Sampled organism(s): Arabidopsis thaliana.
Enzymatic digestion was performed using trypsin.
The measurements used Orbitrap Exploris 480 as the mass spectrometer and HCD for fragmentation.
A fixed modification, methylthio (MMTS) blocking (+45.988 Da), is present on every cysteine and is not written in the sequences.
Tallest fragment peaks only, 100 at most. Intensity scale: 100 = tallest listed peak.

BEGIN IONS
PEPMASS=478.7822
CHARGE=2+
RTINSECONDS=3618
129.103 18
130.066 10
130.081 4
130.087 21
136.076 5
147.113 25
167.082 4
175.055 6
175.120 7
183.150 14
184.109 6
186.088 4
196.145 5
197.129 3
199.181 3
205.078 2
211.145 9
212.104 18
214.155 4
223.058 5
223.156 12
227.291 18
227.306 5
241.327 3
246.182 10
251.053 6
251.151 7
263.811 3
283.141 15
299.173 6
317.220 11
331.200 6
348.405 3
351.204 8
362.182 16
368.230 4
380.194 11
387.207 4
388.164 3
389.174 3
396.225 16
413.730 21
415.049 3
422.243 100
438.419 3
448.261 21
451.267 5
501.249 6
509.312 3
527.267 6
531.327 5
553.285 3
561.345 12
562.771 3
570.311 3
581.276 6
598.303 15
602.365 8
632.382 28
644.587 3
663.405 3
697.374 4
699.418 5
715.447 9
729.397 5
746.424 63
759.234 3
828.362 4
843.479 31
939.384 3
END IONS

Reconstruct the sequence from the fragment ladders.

The precursor sits at m/z 478.7822 with charge 2+, so the neutral mass is 955.550 Da.

y series read C-terminus first; origin at water plus a proton (19.018):
y1 147.113: +128.095 = K
y2 246.182: +99.069 = V
y3 317.220: +71.038 = A
y4 448.261: +131.041 = M
y5 561.345: +113.084 = L/I
y6 632.382: +71.037 = A
y7 746.424: +114.042 = N
y8 843.479: +97.055 = P
Final y -> MH+: 113.08 = L/I

b ladder, starting at 1.007 for a proton, read from the N-terminus:
b2 211.145: +210.138 = a gap consistent with L/I + P
b4 396.225: +185.080 = a gap consistent with A + N, or G + Q
b5 509.312: +113.087 = L/I

We match the spectrum to LPNAIMAVK, calculated mass 955.552 Da. The mass differences alone cannot distinguish L from I.

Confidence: very high
Peaks accounted for: 129.103 -> y1-H2O | 130.087 -> y1-NH3 | 147.113 -> y1 | 183.150 -> a2 | 184.109 -> int PN-CO | 186.088 -> int NA | 211.145 -> b2 | 212.104 -> int PN | 246.182 -> y2 | 283.141 -> int PNA | 299.173 -> int NAI | 317.220 -> y3 | 368.230 -> a4 | 387.207 -> int AIMA | 396.225 -> b4 | 413.730 -> y8-NH3 2+ | 422.243 -> y8 2+ | 448.261 -> y4 | 509.312 -> b5 | 527.267 -> int PNAIM | 561.345 -> y5 | 598.303 -> int PNAIMA | 632.382 -> y6 | 729.397 -> y7-NH3 | 746.424 -> y7 | 843.479 -> y8